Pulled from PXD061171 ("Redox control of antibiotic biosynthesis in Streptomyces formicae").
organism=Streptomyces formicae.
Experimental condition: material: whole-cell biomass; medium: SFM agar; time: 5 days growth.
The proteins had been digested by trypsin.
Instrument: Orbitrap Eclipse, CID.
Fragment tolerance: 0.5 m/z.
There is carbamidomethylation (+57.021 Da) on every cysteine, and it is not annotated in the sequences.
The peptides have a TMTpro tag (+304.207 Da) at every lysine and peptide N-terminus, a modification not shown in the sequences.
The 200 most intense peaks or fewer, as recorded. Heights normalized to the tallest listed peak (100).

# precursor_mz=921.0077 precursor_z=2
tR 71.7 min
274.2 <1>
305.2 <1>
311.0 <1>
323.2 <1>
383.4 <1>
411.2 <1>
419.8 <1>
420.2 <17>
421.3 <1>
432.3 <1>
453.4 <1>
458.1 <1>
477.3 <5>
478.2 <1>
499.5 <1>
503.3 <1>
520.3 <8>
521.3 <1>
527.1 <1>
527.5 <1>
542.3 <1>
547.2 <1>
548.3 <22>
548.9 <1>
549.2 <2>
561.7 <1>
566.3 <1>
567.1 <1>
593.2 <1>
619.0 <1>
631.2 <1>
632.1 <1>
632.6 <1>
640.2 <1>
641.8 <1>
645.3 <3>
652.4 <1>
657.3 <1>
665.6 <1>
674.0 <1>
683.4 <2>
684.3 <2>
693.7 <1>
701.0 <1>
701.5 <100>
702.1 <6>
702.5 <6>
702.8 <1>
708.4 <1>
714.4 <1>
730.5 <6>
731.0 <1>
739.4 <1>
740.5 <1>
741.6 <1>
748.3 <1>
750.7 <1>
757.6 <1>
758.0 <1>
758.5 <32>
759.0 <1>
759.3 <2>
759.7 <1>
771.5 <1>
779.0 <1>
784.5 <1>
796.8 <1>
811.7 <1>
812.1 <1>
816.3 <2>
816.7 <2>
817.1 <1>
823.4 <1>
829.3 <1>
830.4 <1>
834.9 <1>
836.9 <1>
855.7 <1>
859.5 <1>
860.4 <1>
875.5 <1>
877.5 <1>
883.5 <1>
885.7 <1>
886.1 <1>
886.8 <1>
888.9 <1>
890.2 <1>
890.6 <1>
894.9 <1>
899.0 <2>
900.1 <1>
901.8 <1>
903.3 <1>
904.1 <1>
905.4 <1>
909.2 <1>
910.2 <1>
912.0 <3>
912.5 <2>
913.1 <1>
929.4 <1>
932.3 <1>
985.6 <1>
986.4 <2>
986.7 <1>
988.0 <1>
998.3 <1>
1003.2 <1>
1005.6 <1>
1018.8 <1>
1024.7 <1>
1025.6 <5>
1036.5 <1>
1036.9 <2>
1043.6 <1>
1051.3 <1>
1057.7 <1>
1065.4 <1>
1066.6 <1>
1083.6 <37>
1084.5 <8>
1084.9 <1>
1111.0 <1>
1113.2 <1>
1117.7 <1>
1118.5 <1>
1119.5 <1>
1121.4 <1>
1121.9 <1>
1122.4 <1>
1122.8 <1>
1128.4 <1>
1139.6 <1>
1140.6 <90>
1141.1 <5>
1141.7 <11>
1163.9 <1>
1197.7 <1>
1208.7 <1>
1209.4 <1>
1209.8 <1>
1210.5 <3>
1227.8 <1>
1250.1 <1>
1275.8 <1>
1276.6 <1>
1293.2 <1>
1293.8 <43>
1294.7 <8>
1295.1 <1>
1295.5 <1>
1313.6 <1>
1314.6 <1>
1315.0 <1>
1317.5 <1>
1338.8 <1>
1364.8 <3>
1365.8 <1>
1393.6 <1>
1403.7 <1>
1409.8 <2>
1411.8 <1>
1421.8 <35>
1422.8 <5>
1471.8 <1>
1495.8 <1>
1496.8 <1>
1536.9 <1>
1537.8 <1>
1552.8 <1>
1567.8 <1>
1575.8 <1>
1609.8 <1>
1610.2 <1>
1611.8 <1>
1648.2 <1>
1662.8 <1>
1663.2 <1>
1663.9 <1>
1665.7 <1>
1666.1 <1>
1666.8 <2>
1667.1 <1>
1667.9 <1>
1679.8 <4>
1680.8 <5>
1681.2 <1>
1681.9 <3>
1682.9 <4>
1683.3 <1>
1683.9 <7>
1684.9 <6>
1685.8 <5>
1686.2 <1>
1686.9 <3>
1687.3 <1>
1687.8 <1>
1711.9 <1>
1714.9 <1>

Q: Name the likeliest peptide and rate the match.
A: DGAPLPGLDPTASAVR, 0.99

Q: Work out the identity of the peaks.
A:
420.2	b1
421.3	b1 13C
477.3	b2
478.2	b2 13C
520.3	a3
548.3	b3
645.3	b4
683.4	y7-H2O
701.5	y7
730.5	a5
758.5	b5
912.0	p-H2O²⁺
986.4	y10
1025.6	b8
1083.6	y11
1084.5	y11 13C
1140.6	b9
1293.8	y13
1294.7	y13 13C
1364.8	y14
1365.8	y14 13C
1421.8	y15
1422.8	y15 13C
1666.8	b15

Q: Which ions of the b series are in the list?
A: b1, b2, b3, b4, b5, b8, b9 and b15.

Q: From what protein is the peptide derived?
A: Phosphodiester glycosidase domain-containing protein (KY5_0768, A0A291Q2S0), residues 319 to 334.

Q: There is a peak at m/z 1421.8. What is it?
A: m/z 1421.8: y15, the last 15 residues (GAPLPGLDPTASAVR), charge 1+.

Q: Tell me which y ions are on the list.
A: y7, y10, y11, y13, y14 and y15.